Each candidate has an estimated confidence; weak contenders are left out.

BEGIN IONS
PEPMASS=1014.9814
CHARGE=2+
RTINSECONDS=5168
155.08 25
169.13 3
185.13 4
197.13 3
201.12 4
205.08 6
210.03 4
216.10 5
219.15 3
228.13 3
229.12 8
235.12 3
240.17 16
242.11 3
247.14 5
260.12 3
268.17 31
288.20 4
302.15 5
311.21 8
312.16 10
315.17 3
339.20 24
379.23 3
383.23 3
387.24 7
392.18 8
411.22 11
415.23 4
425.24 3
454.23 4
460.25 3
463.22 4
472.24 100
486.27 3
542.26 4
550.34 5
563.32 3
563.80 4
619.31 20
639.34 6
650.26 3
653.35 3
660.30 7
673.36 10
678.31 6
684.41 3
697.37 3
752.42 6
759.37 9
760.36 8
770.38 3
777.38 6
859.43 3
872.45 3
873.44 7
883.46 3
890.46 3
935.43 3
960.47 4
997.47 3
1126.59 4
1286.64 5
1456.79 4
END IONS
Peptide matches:
#1 DLYANTVLSGGSTMFPGIAD: 0.90
Modified residues: none; Monoisotopic mass: 2027.9510 Da; Mass error: -1.4 ppm; Share of listed intensity explained: 63%; Bonds covered: 9 of 19; Observed mass: 2027.948 Da
Annotation: [(155.08, "int(PG)"), (185.13, "int(IA)"), (201.12, "a2+"), (205.08, "y2+"), (216.10, "int(NT)"), (229.12, "b2+"), (268.17, "int(PGI)"), (302.15, "int(FPG)"), (315.17, "int(NTV)"), (339.20, "int(PGIA)"), (392.18, "b3+"), (415.23, "int(FPGI)"), (454.23, "y5-H2O+"), (463.22, "b4+"), (472.24, "y5+"), (619.31, "y6+"), (660.30, "b6-H2O+"), (678.31, "b6+"), (759.37, "b7-H2O+"), (760.36, "b7-NH3+"), (777.38, "b7+"), (872.45, "b8-H2O+"), (873.44, "b8-NH3+"), (890.46, "b8+"), (960.47, "b9-NH3+")]

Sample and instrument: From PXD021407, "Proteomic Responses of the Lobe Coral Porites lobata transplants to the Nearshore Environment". Species sampled: Porites lobata. Recorded for this sample: material: coral fragment; extract: host S9 post-mitochondrial protein fraction, tryptic digest. Digestion protease: trypsin. Acquisition: HCD on Q Exactive.